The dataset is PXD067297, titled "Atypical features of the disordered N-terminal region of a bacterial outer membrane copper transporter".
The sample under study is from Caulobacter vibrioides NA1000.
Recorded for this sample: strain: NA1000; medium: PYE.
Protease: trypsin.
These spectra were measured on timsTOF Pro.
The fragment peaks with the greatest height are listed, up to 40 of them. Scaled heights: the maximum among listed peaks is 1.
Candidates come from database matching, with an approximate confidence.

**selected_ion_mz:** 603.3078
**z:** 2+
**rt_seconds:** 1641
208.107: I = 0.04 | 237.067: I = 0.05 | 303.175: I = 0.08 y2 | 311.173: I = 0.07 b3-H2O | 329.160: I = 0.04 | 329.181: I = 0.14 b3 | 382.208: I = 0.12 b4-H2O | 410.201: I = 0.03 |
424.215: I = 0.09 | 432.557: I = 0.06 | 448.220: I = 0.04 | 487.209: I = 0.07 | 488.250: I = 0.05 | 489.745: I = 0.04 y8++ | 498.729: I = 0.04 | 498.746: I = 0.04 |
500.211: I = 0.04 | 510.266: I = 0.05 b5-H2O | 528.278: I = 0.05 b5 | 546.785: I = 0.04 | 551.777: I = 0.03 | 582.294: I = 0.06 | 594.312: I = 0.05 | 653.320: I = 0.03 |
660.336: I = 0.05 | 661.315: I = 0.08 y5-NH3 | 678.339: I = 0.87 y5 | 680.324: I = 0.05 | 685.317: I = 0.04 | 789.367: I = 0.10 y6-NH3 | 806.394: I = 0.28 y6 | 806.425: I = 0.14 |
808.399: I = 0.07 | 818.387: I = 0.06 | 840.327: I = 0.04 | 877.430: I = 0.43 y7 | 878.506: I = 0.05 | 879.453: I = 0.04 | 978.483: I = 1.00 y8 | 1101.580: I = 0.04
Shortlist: {"NITAQPMFQR": "high"}
Modifications: none
Chemical formula: C52H84N16O15S
Intensity explained: 71%
Cleavages seen: 5 of 9
Protein match: Lipopolysaccharide export system ATP-binding protein LptB (CCNA_03714, A0A0H3CCX7)
Taxon: Caulobacter vibrioides
Neutral mass: 1204.601 Da
Stretches of unproven order: N1-I2, P6-F8, Q9-R10